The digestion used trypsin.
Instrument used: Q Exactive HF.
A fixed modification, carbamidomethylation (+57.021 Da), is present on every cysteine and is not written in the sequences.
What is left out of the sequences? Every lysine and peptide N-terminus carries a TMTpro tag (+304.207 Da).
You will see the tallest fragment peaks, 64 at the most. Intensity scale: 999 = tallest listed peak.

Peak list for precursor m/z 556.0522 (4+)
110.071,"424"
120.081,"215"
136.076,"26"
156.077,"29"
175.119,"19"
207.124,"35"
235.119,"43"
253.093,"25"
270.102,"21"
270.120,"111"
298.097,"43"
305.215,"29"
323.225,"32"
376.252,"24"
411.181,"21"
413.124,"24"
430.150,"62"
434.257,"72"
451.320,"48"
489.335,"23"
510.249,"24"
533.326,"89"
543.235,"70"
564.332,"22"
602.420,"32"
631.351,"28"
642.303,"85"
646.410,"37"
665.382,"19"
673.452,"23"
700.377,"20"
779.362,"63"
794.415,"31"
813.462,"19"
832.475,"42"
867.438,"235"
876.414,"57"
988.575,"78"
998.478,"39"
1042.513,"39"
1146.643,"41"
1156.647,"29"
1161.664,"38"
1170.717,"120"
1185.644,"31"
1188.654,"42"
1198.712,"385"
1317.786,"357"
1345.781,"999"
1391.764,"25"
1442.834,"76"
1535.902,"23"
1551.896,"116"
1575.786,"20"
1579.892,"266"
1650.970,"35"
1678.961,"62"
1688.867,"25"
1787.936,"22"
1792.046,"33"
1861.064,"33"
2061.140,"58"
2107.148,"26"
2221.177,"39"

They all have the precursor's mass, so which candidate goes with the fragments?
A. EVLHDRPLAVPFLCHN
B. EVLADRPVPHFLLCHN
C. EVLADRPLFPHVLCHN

Option C: EVLADRPLFPHVLCHN.

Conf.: 99%
Ions assigned:
- 1345.781: b9
- 110.071: immonium H
- 1198.712: b8
- 1317.786: a9
- 1579.892: b11
- 120.081: immonium F
- 1170.717: a8
- 1551.896: a11
- 270.120: y2
- 533.326: b2
- 642.303: y5
- 988.575: b6
- 1442.834: b10
- 434.257: b1
- 543.235: y4
- 779.362: y6
- 1678.961: b12
- 430.150: y3
- 876.414: y7
- 235.119: int. PH
- 298.097: int. CH
- 832.475: b5
- 2221.177: precursor
- 646.410: b3
- 207.124: int. PH-28
- 1650.970: a12
- 1792.046: b13
- 305.215: whole tag
- 253.093: y2-17
- 1688.867: y14
- 510.249: int. HVLC
- 413.124: y3-17
- 1787.936: y15
- 270.102: int. CH-28
- 411.181: int. LCH
- 1575.786: y13